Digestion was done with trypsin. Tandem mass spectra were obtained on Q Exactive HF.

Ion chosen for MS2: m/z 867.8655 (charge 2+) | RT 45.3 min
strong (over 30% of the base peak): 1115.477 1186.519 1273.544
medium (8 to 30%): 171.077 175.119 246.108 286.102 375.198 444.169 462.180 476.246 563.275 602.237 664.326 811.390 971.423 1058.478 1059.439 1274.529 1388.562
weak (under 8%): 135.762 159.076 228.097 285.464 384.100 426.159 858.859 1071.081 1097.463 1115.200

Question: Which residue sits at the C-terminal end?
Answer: That is arginine (R).

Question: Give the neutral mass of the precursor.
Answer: Subtract 1.00728 from the m/z and multiply the result by 2: 1733.716 Da.

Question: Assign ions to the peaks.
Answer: [(1115.477, "y_10+"), (1186.519, "y_11+"), (1273.544, "y_12+"), (971.423, "y_8+"), (664.326, "y_6+"), (563.275, "y_5+"), (811.390, "y_7+"), (1388.562, "y_13+"), (175.119, "y_1+"), (375.198, "y_3+"), (444.169, "b_5-H2O+"), (246.108, "b_3+"), (462.180, "b_5+"), (476.246, "y_4+"), (602.237, "b_7-H2O+"), (858.859, "prec-H2O++"), (159.076, "b_2+"), (1097.463, "y_10-H2O+"), (228.097, "b_3-H2O+")]

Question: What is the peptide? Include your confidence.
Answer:
  TGSTDSAGSC[Carbamidomethyl]FTSTAER: 99%

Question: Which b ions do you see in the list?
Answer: b2, b3 and b5.